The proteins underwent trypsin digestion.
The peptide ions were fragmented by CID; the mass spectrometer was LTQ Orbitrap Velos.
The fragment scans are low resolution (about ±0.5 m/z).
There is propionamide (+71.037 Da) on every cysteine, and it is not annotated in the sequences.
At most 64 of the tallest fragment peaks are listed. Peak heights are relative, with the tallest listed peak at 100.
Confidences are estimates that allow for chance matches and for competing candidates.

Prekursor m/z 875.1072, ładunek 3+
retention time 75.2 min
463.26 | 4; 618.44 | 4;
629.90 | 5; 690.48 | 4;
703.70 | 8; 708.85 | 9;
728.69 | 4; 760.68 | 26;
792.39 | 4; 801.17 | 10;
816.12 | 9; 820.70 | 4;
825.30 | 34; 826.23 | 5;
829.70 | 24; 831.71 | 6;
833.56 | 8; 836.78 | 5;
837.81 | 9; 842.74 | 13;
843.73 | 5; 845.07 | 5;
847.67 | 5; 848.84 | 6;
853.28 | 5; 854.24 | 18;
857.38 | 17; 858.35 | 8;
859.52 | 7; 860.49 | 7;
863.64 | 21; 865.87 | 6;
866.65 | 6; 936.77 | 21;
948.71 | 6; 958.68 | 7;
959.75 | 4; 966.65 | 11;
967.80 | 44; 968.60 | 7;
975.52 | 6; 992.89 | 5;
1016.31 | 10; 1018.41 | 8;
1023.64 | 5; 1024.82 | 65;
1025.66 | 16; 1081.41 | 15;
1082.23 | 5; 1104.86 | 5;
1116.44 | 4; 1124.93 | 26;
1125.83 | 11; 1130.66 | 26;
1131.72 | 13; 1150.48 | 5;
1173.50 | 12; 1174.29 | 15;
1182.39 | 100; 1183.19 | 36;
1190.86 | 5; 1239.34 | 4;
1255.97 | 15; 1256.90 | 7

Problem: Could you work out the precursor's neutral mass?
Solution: The value is 2622.300 Da, the product of (m/z − 1.00728) and 3.

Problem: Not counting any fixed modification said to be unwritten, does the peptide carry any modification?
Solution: Yes, as follows: oxidation on M11.

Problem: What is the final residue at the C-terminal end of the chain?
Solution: Lysine, written K.

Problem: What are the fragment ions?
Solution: 1182.39 -> y21(2+), 1024.82 -> y18(2+), 967.80 -> y17(2+), 825.30 -> y15(2+), 1124.93 -> y20(2+), 1130.66 -> y11, 760.68 -> y14(2+), 1255.97 -> y22(2+), 1081.41 -> y19(2+), 1131.72 -> y11 M+1, 816.12 -> y15-H2O(2+), 833.56 -> y8, 975.52 -> b8, 629.90 -> y12(2+), 463.26 -> b4, 1239.34 -> b22(2+), 690.48 -> b6, 618.44 -> y6

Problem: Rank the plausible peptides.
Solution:
1. IFDSLNWVENM(+15.99)KPSINTALETGK (high, 99%)